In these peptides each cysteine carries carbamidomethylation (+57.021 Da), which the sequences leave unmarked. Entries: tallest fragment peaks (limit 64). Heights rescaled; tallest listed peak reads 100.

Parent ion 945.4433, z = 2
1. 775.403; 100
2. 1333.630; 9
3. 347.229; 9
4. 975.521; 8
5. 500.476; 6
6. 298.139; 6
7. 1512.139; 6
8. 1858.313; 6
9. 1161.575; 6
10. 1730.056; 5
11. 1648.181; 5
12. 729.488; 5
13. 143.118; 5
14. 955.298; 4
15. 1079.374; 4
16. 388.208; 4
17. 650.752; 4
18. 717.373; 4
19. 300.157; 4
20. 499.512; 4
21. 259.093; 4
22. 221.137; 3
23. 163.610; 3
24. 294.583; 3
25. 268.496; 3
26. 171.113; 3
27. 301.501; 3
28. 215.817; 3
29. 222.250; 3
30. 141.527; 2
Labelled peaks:
mz,ion
143.12,a2
171.11,b2
259.09,internal EE
298.14,internal PEA
300.16,b3
347.23,y3
775.40,y7
975.52,y9
1161.58,y11
1333.63,y13
Peptide: AVEEQGDDASIPEAMLSK
Confidence in the match: 90%
Not ruled out: -
PTMs: none | Theoretical neutral mass: 1888.8724 Da | Backbone bonds with an ion: 7 of 17 | Protein match: DNA replication ATP-dependent helicase/nuclease DNA2 (Dna2, Q6ZQJ5) | Location: 409-426 | Species: Mus musculus | Measured neutral mass: 1888.872 Da

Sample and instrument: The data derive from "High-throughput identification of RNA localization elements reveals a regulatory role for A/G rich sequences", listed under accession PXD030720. The biological source of the sample is Mus musculus. Conditions of this sample: material: RNA pull-down eluate from differentiated neuronal cell lysate; extract: desthiobiotinylated RNA affinity purification. Protein cleavage by trypsin. Instrument used: Q Exactive HF. Processing: isotope clusters collapsed and converted to charge 1; other peaks left as measured.